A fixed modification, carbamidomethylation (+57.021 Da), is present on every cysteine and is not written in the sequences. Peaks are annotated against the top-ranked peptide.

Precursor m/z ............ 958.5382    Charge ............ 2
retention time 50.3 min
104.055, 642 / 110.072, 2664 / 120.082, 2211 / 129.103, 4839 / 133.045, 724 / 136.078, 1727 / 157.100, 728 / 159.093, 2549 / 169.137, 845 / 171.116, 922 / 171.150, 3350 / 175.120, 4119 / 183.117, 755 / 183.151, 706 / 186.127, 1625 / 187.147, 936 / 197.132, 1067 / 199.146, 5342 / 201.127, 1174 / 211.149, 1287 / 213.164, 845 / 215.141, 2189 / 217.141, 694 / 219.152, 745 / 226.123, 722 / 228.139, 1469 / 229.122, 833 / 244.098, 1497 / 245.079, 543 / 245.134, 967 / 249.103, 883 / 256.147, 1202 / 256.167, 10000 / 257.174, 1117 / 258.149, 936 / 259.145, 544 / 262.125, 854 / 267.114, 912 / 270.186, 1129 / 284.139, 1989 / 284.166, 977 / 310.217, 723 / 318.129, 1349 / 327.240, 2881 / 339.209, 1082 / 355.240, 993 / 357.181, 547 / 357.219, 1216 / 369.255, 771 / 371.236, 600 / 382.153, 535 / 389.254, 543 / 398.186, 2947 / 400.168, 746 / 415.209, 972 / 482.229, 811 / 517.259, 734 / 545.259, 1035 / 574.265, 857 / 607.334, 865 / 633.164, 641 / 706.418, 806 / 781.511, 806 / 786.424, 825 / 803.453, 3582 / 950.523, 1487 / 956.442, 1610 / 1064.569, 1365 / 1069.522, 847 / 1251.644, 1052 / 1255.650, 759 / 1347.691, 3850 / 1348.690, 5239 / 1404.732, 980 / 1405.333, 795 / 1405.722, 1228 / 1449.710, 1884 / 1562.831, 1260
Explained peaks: y1 = 175.120, y3 = 389.254, y5 = 607.334, y7 = 803.453, y8 = 950.523, y9 = 1064.569, y11 = 1347.691, b2 = 199.146, b3 = 256.167, b4 = 355.240, y2-NH3 = 259.145, y7-NH3 = 786.424, a2 = 171.150, a4 = 327.240, internal GVI = 270.186, internal PVS = 284.166, internal VGVI = 369.255, internal PWN = 398.186, internal PWNF = 545.259, immonium M = 104.055, immonium F = 120.082, immonium W = 159.093, y11 M+1 = 1348.690
Best match: VVGVITPWNFPVSMITR
Estimated confidence: 0.99
Not ruled out: n/a
Modifications: none
Chemical formula: C90H142N22O22S
Mass error: +11.9 ppm
Backbone bonds with an ion: 10 of 16
Neutral mass: 1915.062 Da
Order not shown by the fragments: I5-T6, P7-W8, P11-V12, S13-M14, I15-T16

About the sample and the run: Species in the dataset: Rattus norvegicus and Clonorchis sinensis. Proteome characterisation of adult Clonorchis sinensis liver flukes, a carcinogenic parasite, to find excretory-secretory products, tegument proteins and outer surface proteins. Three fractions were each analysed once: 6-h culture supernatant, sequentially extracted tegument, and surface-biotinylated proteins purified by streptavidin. Experimental condition: time: adult stage. Proteolysis was carried out with trypsin. Instrument of acquisition: LTQ Orbitrap Elite.